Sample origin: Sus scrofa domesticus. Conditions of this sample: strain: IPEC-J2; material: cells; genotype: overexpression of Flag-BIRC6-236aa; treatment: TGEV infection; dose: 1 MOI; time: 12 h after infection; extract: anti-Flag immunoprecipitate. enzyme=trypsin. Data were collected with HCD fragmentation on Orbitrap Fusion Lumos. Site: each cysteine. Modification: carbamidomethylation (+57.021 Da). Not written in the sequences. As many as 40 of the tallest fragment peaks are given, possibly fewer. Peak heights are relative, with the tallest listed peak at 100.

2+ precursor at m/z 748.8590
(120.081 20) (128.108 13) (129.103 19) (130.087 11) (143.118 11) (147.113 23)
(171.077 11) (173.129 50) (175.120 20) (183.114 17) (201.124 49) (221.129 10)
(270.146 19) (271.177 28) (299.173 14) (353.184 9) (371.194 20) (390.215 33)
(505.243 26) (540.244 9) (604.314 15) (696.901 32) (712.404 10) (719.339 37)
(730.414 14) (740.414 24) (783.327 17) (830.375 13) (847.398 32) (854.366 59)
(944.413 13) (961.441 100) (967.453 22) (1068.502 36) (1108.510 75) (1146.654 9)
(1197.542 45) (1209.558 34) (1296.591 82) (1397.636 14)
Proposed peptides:
#1 VTSTFNQDVDGWK (prob. 0.99)
Modified residues: none | Elemental formula: C66H97N17O23 | Precursor error: +6.1 ppm | Explained intensity: 64% | Backbone bonds with an ion: 11 of 12 | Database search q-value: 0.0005 | Measured neutral mass: 1495.703 Da | Stretches of unproven order: G11-W12
Fragment matches:
ion	m/z
immonium F	120.081
y1-H2O	129.103
y1-NH3	130.087
y1	147.113
a2	173.129
b2-H2O	183.114
b2	201.124
b3-H2O	270.146
b4-H2O	371.194
y3	390.215
y4	505.243
y5	604.314
y6	719.339
y7-NH3	830.375
y7	847.398
y8-NH3	944.413
y8	961.441
y9	1108.510
y10	1209.558
y11	1296.591
y12	1397.636